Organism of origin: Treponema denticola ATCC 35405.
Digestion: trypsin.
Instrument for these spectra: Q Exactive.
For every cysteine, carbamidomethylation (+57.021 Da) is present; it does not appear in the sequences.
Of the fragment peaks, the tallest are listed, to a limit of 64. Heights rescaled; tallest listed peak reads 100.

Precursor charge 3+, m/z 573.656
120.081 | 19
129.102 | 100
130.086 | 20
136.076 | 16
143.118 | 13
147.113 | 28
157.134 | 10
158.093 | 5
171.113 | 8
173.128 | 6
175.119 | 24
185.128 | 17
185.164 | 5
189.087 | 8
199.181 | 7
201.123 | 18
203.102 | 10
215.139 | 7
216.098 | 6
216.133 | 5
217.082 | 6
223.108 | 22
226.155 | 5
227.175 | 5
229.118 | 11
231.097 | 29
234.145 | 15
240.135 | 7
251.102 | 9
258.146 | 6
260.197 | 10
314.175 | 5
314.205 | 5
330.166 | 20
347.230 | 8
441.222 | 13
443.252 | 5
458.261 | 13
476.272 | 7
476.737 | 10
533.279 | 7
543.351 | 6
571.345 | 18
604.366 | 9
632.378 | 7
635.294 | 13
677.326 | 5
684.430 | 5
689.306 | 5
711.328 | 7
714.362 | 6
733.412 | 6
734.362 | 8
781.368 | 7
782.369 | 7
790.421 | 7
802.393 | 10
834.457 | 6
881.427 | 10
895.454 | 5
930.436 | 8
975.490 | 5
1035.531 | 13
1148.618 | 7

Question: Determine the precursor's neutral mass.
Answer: The expression (m/z − 1.00728) × 3 evaluates to 1717.946 Da.

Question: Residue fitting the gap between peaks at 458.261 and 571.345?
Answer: That is a gap of 113.084, so it matches leucine or isoleucine (L/I) (residue mass 113.084).

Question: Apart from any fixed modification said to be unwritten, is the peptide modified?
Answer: No, none to report.

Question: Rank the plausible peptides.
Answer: {"KTEVIISNTEKEISK": "98%"}

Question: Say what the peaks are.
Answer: y(1)-H2O 129.10, y(1)-NH3 130.09, y(1) 147.11, y(2)-H2O 216.13, y(2) 234.15, internal-TEV 330.17, y(3) 347.23, b(8)(2+) 443.25, b(4) 458.26, y(4) 476.27, a(5) 543.35, b(5) 571.35, y(5) 604.37, b(6) 684.43, y(6) 733.41, y(7) 834.46, y(9) 1035.53, y(10) 1148.62